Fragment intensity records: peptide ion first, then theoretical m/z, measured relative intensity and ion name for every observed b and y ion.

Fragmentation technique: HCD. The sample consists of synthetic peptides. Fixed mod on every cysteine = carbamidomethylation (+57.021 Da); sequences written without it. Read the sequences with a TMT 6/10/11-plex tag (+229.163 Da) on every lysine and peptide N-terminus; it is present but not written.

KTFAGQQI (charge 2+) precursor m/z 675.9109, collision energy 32
1091.661;17 <b(6)>
963.603;8 <b(5)>
906.581;9 <b(4)>
835.544;7 <b(3)>
688.476;3 <b(2)>
610.364;100 <b(7)++>
587.428;9 <b(1)>
546.334;60 <b(6)++>
516.278;1 <y(5)>
482.305;12 <b(5)++>
453.794;24 <b(4)++>
388.219;1 <y(3)>
260.160;12 <y(2)>
132.102;2 <y(1)>

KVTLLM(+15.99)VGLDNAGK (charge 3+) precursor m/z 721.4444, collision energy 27
1262.698;1 <y(10)>
1259.816;2 <b(7)>
1160.748;4 <b(6)>
1149.614;3 <y(9)>
1013.712;5 <b(5)>
1002.578;16 <y(8)>
903.510;34 <y(7)>
900.628;4 <b(4)>
894.029;2 <b(13)++>
865.518;23 <b(12)++>
846.488;13 <y(6)>
829.999;20 <b(11)++>
772.978;46 <b(10)++>
733.404;53 <y(5)>
715.464;100 <b(9)++>
686.497;2 <b(2)>
658.922;67 <b(8)++>
631.852;2 <y(10)++>
630.412;91 <b(7)++>
618.377;48 <y(4)>
587.428;2 <b(1)>
580.878;100 <b(6)++>
575.310;6 <y(9)++>
507.360;55 <b(5)++>
504.334;30 <y(3)>
501.793;13 <y(8)++>
452.258;4 <y(7)++>
450.818;27 <b(4)++>
433.297;73 <y(2)>
423.748;3 <y(6)++>
394.276;10 <b(3)++>
376.276;15 <y(1)>
367.206;2 <y(5)++>
343.752;5 <b(2)++>
309.692;2 <y(4)++>
294.218;2 <b(1)++>

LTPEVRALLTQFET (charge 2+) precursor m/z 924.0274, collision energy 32
1504.801;17 <y(13)>
1451.878;3 <b(11)>
1403.753;33 <y(12)>
1323.820;3 <b(10)>
1222.772;6 <b(9)>
1177.658;22 <y(10)>
1109.688;4 <b(8)>
1078.589;4 <y(9)>
864.498;100 <b(13)++>
799.977;36 <b(12)++>
769.466;6 <b(5)>
726.443;44 <b(11)++>
670.397;42 <b(4)>
662.414;8 <b(10)++>
625.283;4 <y(5)>
611.890;9 <b(9)++>
555.348;8 <b(8)++>
541.355;2 <b(3)>
524.235;4 <y(4)>
498.806;3 <b(7)++>
444.302;94 <b(2)>
396.177;5 <y(3)>
343.254;90 <b(1)>

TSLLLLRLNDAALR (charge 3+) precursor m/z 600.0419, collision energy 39
1041.616;1 <y(9)>
870.586;5 <b(6)>
812.503;17 <b(13)++>
772.431;22 <y(7)>
757.502;26 <b(5)>
755.961;50 <b(12)++>
734.454;13 <y(13)++>
720.443;32 <b(11)++>
690.938;4 <y(12)++>
684.924;100 <b(10)++>
659.347;17 <y(6)>
644.418;42 <b(4)>
634.396;4 <y(11)++>
627.411;5 <b(9)++>
577.854;3 <y(10)++>
570.389;1 <b(8)++>
545.304;9 <y(5)>
531.334;28 <b(3)>
521.312;2 <y(9)++>
513.847;13 <b(7)++>
464.770;2 <y(8)++>
430.277;86 <y(4)>
418.250;8 <b(2)>
359.240;4 <y(3)>
331.218;7 <b(1)>
288.203;4 <y(2)>
175.119;70 <y(1)>

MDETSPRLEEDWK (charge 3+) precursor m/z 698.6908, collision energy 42
1532.710;2 <b(11)>
1048.551;9 <y(6)>
935.467;10 <y(5)>
890.413;3 <b(6)>
867.431;3 <y(12)++>
859.898;2 <b(12)++>
809.917;9 <y(11)++>
806.425;13 <y(4)>
793.360;31 <b(5)>
766.859;36 <b(11)++>
745.396;7 <y(10)++>
709.345;7 <b(10)++>
706.328;27 <b(4)>
694.872;3 <y(9)++>
677.382;17 <y(3)>
651.356;8 <y(8)++>
644.824;5 <b(9)++>
605.280;34 <b(3)>
580.303;1 <b(8)++>
562.355;100 <y(2)>
523.761;14 <b(7)++>
476.238;69 <b(2)>
376.276;56 <y(1)>
361.211;20 <b(1)>

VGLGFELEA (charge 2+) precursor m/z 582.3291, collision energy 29
945.561;33 <b(7)>
832.477;100 <b(6)>
703.434;23 <b(5)>
556.366;19 <b(4)>
499.344;5 <b(3)>
386.260;1 <b(2)>
332.182;3 <y(3)>
329.239;2 <b(1)>
219.098;6 <y(2)>

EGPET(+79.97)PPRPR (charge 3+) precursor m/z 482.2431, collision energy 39
642.330;22 <b(4)>
622.378;8 <y(5)>
525.326;17 <y(4)>
513.287;3 <b(3)>
428.273;1 <y(3)>
416.234;51 <b(2)>
359.213;17 <b(1)>
311.693;100 <y(5)++>
272.172;14 <y(2)>
263.166;12 <y(4)++>
175.119;16 <y(1)>

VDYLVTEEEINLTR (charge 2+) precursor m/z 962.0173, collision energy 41
1594.796;4 <y(13)>
1479.769;11 <y(12)>
1316.706;5 <y(11)>
1307.657;6 <b(9)>
1203.622;8 <y(10)>
1178.614;7 <b(8)>
1104.553;9 <y(9)>
1049.572;7 <b(7)>
1003.505;4 <y(8)>
920.529;8 <b(6)>
874.463;11 <y(7)>
819.481;27 <b(5)>
745.420;12 <y(6)>
720.413;47 <b(4)>
616.378;19 <y(5)>
607.329;45 <b(3)>
503.294;7 <y(4)>
444.266;100 <b(2)>
389.251;7 <y(3)>
329.239;22 <b(1)>
276.167;8 <y(2)>
175.119;34 <y(1)>

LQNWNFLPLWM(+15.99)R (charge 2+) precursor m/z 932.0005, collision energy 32
1541.847;6 <b(10)>
1520.747;10 <y(11)>
1392.688;5 <y(10)>
1355.767;22 <b(9)>
1145.630;100 <b(7)>
1092.566;7 <y(8)>
1032.546;59 <b(6)>
885.478;42 <b(5)>
771.435;26 <b(4)>
718.370;28 <y(5)>
585.356;33 <b(3)>
471.313;47 <b(2)>
343.254;73 <b(1)>
322.154;5 <y(2)>
175.119;36 <y(1)>

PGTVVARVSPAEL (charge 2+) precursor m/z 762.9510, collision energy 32
1198.679;8 <y(12)>
1141.658;5 <y(11)>
1096.668;5 <b(9)>
1040.610;7 <y(10)>
941.541;12 <y(9)>
842.473;9 <y(8)>
697.404;100 <b(12)++>
683.429;30 <b(5)>
632.882;14 <b(11)++>
584.361;17 <b(4)>
548.837;24 <b(9)++>
516.266;4 <y(5)>
505.321;5 <b(8)++>
485.292;14 <b(3)>
455.787;17 <b(7)++>
429.234;27 <y(4)>
384.244;12 <b(2)>